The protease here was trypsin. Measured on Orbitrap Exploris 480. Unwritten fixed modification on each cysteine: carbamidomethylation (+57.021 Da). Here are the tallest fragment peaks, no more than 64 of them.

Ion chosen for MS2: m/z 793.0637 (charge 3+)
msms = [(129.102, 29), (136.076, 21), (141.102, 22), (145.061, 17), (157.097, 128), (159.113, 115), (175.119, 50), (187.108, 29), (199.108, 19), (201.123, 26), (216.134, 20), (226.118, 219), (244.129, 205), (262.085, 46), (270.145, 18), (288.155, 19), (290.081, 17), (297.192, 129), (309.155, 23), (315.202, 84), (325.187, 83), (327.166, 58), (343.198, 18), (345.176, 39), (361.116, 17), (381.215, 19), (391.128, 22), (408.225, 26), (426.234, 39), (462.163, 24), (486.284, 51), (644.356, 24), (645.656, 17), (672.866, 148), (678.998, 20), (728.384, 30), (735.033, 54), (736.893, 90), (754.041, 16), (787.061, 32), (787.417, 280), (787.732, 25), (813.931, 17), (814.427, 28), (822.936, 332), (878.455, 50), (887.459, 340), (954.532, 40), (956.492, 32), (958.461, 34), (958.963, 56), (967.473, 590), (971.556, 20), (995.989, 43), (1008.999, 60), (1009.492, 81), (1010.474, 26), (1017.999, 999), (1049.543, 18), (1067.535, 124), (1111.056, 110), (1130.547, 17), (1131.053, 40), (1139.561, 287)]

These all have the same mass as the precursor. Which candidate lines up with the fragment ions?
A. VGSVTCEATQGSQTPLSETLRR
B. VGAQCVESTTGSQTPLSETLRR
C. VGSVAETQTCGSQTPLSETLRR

(A)
b and y ions that find a matching peak: 18 for A, 9 for B and 13 for C.

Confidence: 99%
Peak annotations:
  129.102 a2
  145.061 internal-GS
  157.097 b2
  159.113 internal-SV-CO
  175.119 y1
  187.108 internal-SV
  199.108 internal-TP
  201.123 internal-VT
  216.134 a3
  226.118 b3-H2O
  244.129 b3
  262.085 internal-TC
  270.145 internal-SVT-H2O
  288.155 internal-SVT
  290.081 internal-CE
  309.155 internal-QTP-H2O
  315.202 a4
  325.187 b4-H2O
  327.166 internal-QTP
  343.198 b4
  345.176 internal-GSVT
  361.116 internal-CEA
  381.215 y6(2+)
  391.128 internal-TCE
  426.234 b5-H2O
  462.163 internal-TCEA
  486.284 y8(2+)
  644.356 y11(2+)
  672.866 y12(2+)
  728.384 y13-NH3(2+)
  736.893 y13(2+)
  787.061 precursor-H2O(3+)
  787.417 y14(2+)
  813.931 y15-H2O(2+)
  814.427 y15-NH3(2+)
  822.936 y15(2+)
  878.455 y16-H2O(2+)
  887.459 y16(2+)
  954.532 y8-NH3
  958.461 y17-H2O(2+)
  958.963 y17-NH3(2+)
  967.473 y17(2+)
  971.556 y8
  1008.999 y18-H2O(2+)
  1009.492 y18-NH3(2+)
  1017.999 y18(2+)
  1067.535 y19(2+)
  1111.056 y20(2+)
  1130.547 y21-H2O(2+)
  1131.053 y21-NH3(2+)
  1139.561 y21(2+)